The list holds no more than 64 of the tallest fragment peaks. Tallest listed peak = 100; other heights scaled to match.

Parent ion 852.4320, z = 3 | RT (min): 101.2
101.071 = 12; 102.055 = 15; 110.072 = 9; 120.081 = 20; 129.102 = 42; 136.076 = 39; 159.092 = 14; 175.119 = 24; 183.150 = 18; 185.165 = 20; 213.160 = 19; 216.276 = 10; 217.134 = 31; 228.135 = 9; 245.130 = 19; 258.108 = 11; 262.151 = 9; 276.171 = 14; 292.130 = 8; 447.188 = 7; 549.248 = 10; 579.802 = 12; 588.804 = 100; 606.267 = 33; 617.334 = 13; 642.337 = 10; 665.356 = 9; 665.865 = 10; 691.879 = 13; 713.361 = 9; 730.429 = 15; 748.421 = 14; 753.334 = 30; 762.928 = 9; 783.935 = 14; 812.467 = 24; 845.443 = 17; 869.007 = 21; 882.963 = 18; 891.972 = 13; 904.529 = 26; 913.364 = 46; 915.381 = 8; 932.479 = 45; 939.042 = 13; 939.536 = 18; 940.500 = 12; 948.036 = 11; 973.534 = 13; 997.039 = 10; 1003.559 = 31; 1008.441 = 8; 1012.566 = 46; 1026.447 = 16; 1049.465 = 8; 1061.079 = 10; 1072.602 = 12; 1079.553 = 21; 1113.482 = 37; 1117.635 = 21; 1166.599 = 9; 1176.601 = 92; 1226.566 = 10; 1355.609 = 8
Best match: VLFKPGTTEVQELSLC[Carbamidomethyl]FGGMADR 90%
PTMs: carbamidomethylation on C16; Elemental formula: C112H179N29O35S2; Calculated monoisotopic mass: 2554.2560 Da; Share of listed intensity explained: 27%; Backbone bonds with an ion: 12 of 22; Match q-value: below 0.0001; Precursor neutral mass: 2554.274 Da; Stretches of unproven order: V1-L2, F3-E9, G19-D22
Peak assignments:
mz,ion
101.071,imm(Q)
102.055,imm(E)
120.081,imm(F)
175.119,y(1)
185.165,a(2)
213.160,b(2)
549.248,y(5)
606.267,y(6)
665.356,b(12) 2+
753.334,y(7)
913.364,y(8)
973.534,b(9)
1008.441,y(9)-H2O
1026.447,y(9)
1072.602,b(10)
1113.482,y(10)
1226.566,y(11)
1355.609,y(12)

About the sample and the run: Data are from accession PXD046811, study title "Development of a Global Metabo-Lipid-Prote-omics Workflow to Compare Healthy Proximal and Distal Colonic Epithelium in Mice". The sample was taken from Mus musculus. Conditions of this sample: genotype: wild type; health: healthy. For digestion, trypsin was used. MS/MS on Q Exactive HF-X, fragmentation by HCD.